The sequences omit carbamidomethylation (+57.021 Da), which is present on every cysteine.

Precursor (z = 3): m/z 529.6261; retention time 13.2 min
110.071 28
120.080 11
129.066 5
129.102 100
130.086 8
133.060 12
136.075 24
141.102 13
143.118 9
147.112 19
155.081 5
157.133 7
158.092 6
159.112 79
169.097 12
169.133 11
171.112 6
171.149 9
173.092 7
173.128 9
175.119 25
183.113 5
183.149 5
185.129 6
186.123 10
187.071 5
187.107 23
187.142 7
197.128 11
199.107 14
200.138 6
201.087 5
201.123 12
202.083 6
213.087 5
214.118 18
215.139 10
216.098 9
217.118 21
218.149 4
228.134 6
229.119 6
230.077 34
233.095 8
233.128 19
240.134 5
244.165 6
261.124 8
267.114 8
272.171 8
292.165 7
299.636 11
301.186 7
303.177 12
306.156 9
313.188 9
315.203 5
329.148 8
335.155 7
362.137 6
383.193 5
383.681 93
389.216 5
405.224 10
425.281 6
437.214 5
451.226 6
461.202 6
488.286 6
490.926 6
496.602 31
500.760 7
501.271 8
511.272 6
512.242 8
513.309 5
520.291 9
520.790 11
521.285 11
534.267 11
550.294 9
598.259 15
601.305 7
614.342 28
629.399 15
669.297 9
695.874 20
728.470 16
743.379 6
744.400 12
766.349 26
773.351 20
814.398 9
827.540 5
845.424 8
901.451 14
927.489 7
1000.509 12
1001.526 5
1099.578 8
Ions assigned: y13+++ at 496.60, y11++ at 614.34, y1 at 175.12, imm(Y) at 136.08, y7 at 773.35, y12++ at 695.87, y8 at 901.45, y9 at 1000.51, y13++ at 744.40, b2 at 197.13, a2 at 169.13, y10++ at 550.29, y10 at 1099.58, y2 at 272.17, y5 at 601.31, y9++ at 500.76, b4 at 488.29, y8++ at 451.23, y1-NH3 at 158.09
Interpretation: VPYKVVKGDNNTPR
Probability correct: 0.99
Modifications: none
Precursor error: -0.7 ppm
Share of listed intensity explained: 21%
Bond coverage: 10 of 13
Order not fixed by the main ion series: G8-D9, N10-T12

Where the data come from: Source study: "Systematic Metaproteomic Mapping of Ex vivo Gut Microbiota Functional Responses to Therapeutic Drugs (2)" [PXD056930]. The sample: organism: human gut metagenome; material: feces (ex vivo cultured gut microbiota). Proteins were subjected to digestion with trypsin. Instrument: Orbitrap Exploris 480, HCD.